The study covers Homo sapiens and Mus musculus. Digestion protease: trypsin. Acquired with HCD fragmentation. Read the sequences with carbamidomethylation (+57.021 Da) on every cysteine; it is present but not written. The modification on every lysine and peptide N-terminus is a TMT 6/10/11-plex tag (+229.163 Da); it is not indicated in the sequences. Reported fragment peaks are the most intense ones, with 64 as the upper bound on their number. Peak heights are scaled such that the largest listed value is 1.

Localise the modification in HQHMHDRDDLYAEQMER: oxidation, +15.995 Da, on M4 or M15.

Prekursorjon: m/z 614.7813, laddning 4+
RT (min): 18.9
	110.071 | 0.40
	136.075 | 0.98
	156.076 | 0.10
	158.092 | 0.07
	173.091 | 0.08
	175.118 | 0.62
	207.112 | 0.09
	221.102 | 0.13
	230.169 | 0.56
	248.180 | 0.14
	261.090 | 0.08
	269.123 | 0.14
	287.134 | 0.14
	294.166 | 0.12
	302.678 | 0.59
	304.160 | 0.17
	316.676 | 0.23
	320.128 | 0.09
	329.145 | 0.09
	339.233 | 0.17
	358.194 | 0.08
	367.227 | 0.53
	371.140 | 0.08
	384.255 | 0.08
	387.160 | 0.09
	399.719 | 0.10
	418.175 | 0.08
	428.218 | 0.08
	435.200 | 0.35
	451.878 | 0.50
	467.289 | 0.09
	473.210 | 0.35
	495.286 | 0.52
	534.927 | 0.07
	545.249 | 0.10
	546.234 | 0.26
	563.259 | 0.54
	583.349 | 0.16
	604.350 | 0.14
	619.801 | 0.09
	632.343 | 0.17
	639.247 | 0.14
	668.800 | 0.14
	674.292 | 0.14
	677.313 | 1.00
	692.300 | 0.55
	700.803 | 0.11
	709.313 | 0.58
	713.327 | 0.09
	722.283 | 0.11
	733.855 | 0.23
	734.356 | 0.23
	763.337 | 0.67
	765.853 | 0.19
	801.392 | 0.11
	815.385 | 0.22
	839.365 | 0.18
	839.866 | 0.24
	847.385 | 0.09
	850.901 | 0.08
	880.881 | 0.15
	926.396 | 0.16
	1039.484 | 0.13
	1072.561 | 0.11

When tested against y4 at 563.259, b9 2+ at 709.313 and y6 at 763.337, the placement at M4 holds and the placement at M15 does not. The position is M4, as in HQHM[+15.9949]HDRDDLYAEQMER.

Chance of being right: 0.99
Fragment assignments: imm. H at 110.071; imm. Y at 136.075; y1-NH3 at 158.092; y1 at 175.118; whole tag at 230.169; internal ME at 261.090; y2-NH3 at 287.134; y2 at 304.160; b3 2+ at 316.676; internal AEQ at 329.145; a1 at 339.233; b1 at 367.227; internal DRD at 387.160; y3-NH3 at 418.175; y3 at 435.200; a2 at 467.289; b9 3+ at 473.210; b2 at 495.286; y4-H2O at 545.249; y4-NH3 at 546.234; y4 at 563.259; a3 at 604.350; b3 at 632.343; y5-H2O at 674.292; y5 at 692.300; b9-NH3 2+ at 700.803; b9 2+ at 709.313; y11 2+ at 713.327; y6 at 763.337; b10 2+ at 765.853; y13 2+ at 839.365; y13 2+ isotope at 839.866; b11 2+ at 847.385; y7 at 926.396; y8 at 1039.484